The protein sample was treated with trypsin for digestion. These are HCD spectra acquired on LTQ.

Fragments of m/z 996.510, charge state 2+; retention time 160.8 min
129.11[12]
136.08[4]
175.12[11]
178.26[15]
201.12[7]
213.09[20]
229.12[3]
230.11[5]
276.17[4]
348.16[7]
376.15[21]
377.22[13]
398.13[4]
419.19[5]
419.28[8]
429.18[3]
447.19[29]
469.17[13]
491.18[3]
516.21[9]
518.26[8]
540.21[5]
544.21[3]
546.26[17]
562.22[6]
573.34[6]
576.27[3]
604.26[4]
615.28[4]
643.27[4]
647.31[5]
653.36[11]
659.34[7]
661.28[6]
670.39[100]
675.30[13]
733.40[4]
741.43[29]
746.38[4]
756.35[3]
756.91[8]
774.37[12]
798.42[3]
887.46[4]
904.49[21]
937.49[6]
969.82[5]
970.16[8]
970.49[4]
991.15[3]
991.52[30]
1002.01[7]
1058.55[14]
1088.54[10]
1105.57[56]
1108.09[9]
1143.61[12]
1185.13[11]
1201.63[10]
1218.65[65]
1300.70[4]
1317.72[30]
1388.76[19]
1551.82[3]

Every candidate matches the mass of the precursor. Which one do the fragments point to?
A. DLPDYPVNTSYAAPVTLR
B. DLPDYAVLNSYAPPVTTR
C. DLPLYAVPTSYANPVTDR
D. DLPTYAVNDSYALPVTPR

Choice B, DLPDYAVLNSYAPPVTTR. Per candidate, the matched b and y ions number 5 for A, 18 for B, 2 for C and 2 for D.

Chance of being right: 99%
Fragment assignments:
y6 670.39
y11 1218.65
y10 1105.57
y9 991.52
y12 1317.72
y7 741.43
int PDYA 447.19
y8 904.49
int PDY 376.15
int PD 213.09
y13 1388.76
int PDYAV 546.26
b6 675.30
y3 377.22
b7 774.37
y1 175.12
y6-NH3 653.36
y11-NH3 1201.63
a2 201.12
int PDYAVL 659.34
y5 573.34
int SYAP 419.19
a6 647.31
b5 604.26
y2 276.17
b8 887.46
Y immonium 136.08
a7 746.38
y12-NH3 1300.70
b7-H2O 756.35
b2 229.12
a5 576.27
y14 1551.82